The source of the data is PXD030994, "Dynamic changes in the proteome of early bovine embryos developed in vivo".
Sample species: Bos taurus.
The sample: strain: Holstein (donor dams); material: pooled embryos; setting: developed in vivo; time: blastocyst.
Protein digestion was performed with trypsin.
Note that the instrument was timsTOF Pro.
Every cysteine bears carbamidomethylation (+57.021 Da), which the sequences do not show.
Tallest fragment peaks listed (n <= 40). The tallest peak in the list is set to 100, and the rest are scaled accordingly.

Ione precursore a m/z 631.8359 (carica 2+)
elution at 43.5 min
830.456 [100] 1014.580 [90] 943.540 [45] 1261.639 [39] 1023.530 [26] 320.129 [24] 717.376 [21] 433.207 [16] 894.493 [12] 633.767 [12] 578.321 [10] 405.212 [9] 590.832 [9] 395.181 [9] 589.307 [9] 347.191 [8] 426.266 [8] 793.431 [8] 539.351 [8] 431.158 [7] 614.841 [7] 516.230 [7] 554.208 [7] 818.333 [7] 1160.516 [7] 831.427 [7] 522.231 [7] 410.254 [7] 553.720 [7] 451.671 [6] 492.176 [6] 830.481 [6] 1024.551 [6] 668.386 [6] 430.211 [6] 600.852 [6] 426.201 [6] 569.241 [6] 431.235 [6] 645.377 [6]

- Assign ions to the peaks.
  347.19 y3 +AEK; 717.38 y6 +QIE; 830.46 y7 +L; 943.54 y8 +I; 1014.58 y9 +A; 320.13 b3 +TM(ox)A; 433.21 b4 +I; 426.27 int(AILQ)

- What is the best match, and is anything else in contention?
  {"TM(ox)AILQIEAEK": 0.99}

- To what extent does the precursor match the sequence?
  Since the calculated m/z is 631.8367, the error works out to -1.2 ppm.

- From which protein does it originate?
  NADH dehydrogenase [ubiquinone] 1 beta subcomplex subunit 5, mitochondrial (NDUFB5, Q02380), residues 136 to 146.

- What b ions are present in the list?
  b3 and b4.